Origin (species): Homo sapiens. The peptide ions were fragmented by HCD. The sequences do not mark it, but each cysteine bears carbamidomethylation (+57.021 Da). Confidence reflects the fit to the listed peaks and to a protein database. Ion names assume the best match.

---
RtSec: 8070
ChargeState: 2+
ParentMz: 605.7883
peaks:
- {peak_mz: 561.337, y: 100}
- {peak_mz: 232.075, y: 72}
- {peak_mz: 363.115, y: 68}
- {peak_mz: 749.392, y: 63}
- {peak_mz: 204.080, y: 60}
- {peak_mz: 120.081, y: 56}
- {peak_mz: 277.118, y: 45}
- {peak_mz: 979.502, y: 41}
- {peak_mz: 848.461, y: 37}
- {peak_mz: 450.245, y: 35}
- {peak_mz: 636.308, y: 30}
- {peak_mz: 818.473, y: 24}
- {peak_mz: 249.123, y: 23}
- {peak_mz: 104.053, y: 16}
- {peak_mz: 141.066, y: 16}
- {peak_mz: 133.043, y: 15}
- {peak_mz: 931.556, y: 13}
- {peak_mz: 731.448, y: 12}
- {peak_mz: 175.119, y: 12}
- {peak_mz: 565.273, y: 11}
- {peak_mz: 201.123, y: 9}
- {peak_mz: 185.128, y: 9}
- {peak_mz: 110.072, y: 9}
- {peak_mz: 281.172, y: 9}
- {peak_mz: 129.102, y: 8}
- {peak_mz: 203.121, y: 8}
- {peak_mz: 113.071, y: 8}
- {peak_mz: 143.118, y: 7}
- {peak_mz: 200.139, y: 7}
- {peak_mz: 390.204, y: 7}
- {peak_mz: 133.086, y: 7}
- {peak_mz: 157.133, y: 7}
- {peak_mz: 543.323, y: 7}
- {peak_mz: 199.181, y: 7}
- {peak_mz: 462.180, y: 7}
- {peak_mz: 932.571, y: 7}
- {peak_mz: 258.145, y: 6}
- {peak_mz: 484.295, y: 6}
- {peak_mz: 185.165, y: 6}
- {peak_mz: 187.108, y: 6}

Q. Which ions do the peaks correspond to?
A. imm M at 104.05, imm F at 120.08, a1 at 133.04, LA-CO internal at 157.13, y1 at 175.12, LA internal at 185.13, a2 at 204.08, b2 at 232.08, b3 at 363.12, y4 at 450.25, b4 at 462.18, y5 at 565.27, y6 at 636.31, y7 at 749.39, y8 at 848.46, y9 at 979.50

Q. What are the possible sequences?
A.
  CAMVLADFGAR - 99%

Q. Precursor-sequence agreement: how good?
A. Calculated m/z 605.7890 implies an error of -1.2 ppm.